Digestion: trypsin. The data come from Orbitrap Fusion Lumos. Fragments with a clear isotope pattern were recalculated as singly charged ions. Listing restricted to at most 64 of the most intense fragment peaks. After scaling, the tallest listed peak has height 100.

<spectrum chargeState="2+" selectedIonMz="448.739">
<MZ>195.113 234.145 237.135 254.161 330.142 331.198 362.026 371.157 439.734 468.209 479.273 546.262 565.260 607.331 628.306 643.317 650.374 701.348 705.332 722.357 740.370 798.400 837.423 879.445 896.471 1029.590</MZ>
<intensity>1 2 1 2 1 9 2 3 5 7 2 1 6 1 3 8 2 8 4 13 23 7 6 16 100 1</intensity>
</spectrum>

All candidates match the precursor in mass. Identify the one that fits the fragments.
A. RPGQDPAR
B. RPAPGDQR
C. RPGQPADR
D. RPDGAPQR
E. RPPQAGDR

E

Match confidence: 99%
Fragment matches: [(237.135, "b2-NH3"), (254.161, "b2"), (330.142, "y3-NH3"), (439.734, "precursor-H2O²⁺"), (479.273, "b4"), (546.262, "y5"), (607.331, "b6"), (643.317, "y6"), (705.332, "b7-NH3"), (722.357, "b7"), (740.370, "y7"), (896.471, "precursor")]